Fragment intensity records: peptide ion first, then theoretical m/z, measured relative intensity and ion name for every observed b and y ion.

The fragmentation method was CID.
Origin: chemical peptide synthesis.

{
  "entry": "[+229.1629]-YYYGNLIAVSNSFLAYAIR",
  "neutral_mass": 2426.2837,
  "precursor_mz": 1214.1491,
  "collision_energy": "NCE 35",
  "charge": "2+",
  "productMz": [359.240, 393.234, 522.303, 556.297, 571.304, 593.341, 620.838, 656.356, 706.425, 712.898, 719.360, 769.440, 776.382, 826.462, 853.493, 890.425, 936.504, 940.525, 1003.509, 1018.036, 1054.568, 1116.593, 1141.600, 1187.630, 1240.668, 1286.698, 1311.706, 1373.730, 1424.790, 1487.773, 1537.874, 1574.805, 1651.917, 1708.938, 1721.874, 1834.958, 1872.001, 1905.995],
  "height": [31, 156, 62, 297, 16, 94, 16, 16, 94, 16, 297, 31, 140, 62, 78, 484, 62, 140, 734, 31, 156, 890, 905, 812, 421, 593, 999, 109, 515, 62, 203, 31, 109, 375, 47, 78, 297, 62],
  "label": ["y3", "b1", "y4", "b2", "y10++", "y5", "y11++", "y12++", "y6", "y13++", "b3", "y14++", "b4", "y15++", "y7", "b5", "y17++", "y8", "b6", "y18++", "y9", "b7", "y10", "b8", "y11", "b9", "y12", "b10", "y13", "b11", "y14", "b12", "y15", "y16", "b13", "b14", "y17", "b15"]
}

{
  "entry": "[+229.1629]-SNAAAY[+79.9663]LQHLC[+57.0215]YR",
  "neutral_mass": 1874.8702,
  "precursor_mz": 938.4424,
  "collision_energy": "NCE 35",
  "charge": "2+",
  "productMz": [317.202, 338.182, 431.245, 498.213, 502.282, 573.319, 611.297, 616.768, 633.297, 644.357, 652.286, 687.805, 689.840, 723.323, 748.356, 769.855, 780.345, 851.387, 876.414, 887.386, 989.499, 1000.470, 1128.529, 1232.528, 1265.588, 1303.565, 1374.602, 1378.672, 1445.640, 1538.702, 1559.682, 1701.766],
  "height": [120, 90, 440, 569, 529, 629, 699, 70, 120, 440, 30, 20, 100, 30, 999, 80, 100, 200, 679, 460, 470, 450, 699, 300, 450, 639, 619, 410, 310, 70, 200, 210],
  "label": ["b1", "y2", "b2", "y3", "b3", "b4", "y4", "y8++", "b9++", "b5", "y9++", "y10++", "b10++", "y11++", "y5", "b11++", "y12++", "b12++", "y6", "b6", "y7", "b7", "b8", "y8", "b9", "y9", "y10", "b10", "y11", "b11", "y12", "b12"]
}

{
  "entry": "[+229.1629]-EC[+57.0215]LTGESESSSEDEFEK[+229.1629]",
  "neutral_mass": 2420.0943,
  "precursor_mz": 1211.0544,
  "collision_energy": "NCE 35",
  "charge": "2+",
  "productMz": [359.213, 376.276, 505.318, 519.243, 632.328, 652.387, 733.375, 751.838, 781.429, 790.397, 816.360, 844.870, 896.456, 919.439, 951.936, 1006.471, 1025.499, 1031.952, 1112.531, 1135.514, 1199.563, 1222.546, 1286.595, 1309.578, 1396.610, 1415.638, 1502.670, 1525.653, 1640.679, 1688.734, 1769.722, 1789.781, 1902.865, 1916.791],
  "height": [131, 342, 263, 421, 263, 210, 605, 131, 999, 289, 184, 26, 421, 552, 26, 394, 158, 105, 683, 815, 158, 79, 500, 53, 79, 210, 315, 289, 762, 342, 131, 263, 26, 79],
  "label": ["b1", "y1", "y2", "b2", "b3", "y3", "b4", "y11++", "y4", "b5", "y12++", "y13++", "y5", "b6", "y15++", "b7", "y6", "y16++", "y7", "b8", "y8", "b9", "y9", "b10", "b11", "y10", "y11", "b12", "b13", "y13", "b14", "y14", "y15", "b15"]
}

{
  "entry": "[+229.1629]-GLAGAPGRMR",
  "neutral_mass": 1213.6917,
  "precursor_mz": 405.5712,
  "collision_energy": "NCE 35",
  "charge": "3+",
  "productMz": [175.119, 231.634, 260.145, 287.192, 306.159, 308.671, 344.190, 372.700, 408.219, 455.277, 462.261, 464.761, 471.313, 519.282, 520.797, 528.334, 599.371, 616.335, 744.393],
  "height": [191, 22, 22, 79, 90, 651, 90, 157, 11, 460, 22, 123, 157, 67, 168, 920, 999, 180, 22],
  "label": ["y1", "y3++", "y4++", "b1", "y2", "y5++", "y6++", "y7++", "y8++", "b8++", "y3", "y9++", "b3", "y4", "b9++", "b4", "b5", "y5", "y7"]
}

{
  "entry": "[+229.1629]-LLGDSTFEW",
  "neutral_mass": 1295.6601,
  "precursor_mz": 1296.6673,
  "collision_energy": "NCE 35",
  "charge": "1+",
  "productMz": [456.338, 513.360, 628.387, 715.419, 816.466, 954.420, 963.535, 1092.578],
  "height": [200, 80, 999, 150, 250, 30, 300, 689],
  "label": ["b2", "b3", "b4", "b5", "b6", "y8", "b7", "b8"]
}

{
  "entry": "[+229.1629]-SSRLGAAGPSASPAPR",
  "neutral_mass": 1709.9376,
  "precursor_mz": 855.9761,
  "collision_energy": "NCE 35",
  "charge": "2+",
  "productMz": [272.172, 317.202, 343.209, 404.234, 420.222, 440.262, 455.741, 465.272, 491.259, 513.798, 519.770, 527.294, 557.314, 560.335, 592.833, 598.331, 636.349, 654.363, 673.419, 684.875, 685.363, 697.879, 720.394, 730.441, 768.920, 782.416, 801.478, 839.437, 872.515, 910.474, 929.537, 981.511, 1038.533, 1113.621, 1151.617, 1184.658, 1271.691, 1307.718, 1368.743, 1394.750, 1439.780, 1536.833],
  "height": [120, 70, 40, 60, 10, 280, 20, 20, 20, 20, 60, 200, 70, 330, 150, 110, 480, 150, 90, 140, 90, 170, 999, 90, 390, 220, 160, 360, 120, 220, 110, 130, 500, 70, 689, 210, 430, 20, 30, 40, 559, 280],
  "label": ["y2", "b1", "y3", "b2", "y9++", "y4", "y10++", "b8++", "y11++", "b9++", "y12++", "y5", "b10++", "b3", "b11++", "y6", "b12++", "y14++", "b4", "b13++", "y7", "y15++", "b14++", "b5", "b15++", "y8", "b6", "y9", "b7", "y10", "b8", "y11", "y12", "b10", "y13", "b11", "b12", "y14", "b13", "y15", "b14", "b15"]
}